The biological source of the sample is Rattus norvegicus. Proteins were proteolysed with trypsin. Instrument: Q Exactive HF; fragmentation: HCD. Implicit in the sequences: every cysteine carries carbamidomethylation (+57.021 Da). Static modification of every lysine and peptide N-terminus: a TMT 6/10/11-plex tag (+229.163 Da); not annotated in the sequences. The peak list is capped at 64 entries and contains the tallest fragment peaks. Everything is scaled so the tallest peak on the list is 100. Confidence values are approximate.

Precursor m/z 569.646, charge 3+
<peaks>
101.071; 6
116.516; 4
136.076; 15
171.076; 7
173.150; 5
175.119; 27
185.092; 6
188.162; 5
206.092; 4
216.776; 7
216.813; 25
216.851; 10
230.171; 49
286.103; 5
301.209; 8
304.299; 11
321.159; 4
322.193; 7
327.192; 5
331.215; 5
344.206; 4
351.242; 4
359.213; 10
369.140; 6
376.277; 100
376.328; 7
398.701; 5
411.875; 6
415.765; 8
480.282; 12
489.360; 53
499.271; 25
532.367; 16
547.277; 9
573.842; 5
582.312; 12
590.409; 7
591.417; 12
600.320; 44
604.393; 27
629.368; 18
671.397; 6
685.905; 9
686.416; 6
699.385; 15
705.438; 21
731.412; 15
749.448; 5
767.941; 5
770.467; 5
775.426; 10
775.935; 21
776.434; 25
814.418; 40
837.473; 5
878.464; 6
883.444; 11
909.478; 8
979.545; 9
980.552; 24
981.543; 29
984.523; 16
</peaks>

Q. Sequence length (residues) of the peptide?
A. It contains 12 residues.

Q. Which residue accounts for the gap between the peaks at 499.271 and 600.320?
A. The spacing comes out at 101.049. That corresponds to threonine (T), residue mass 101.048.

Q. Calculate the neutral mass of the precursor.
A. It comes to 1705.916 Da, via (m/z − 1.00728) × 3.

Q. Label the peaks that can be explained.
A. 376.277 [y1+ +K]; 489.360 [y2+ +I]; 604.393 [y3+ +D]; 705.438 [y4+ +T]; 499.271 [b3+ +GPD]; 600.320 [b4+ +T]; 699.385 [b5+ +V]; 814.418 [b6+ +D]; 582.312 [b4-H2O+]; 883.444 [b7-H2O+]; 671.397 [a5+]; 230.171 [cleaved tag]

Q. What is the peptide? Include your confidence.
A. GPDTVDSTTDIK
Chance of being right: 99%

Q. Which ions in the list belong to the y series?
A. y1, y2, y3 and y4.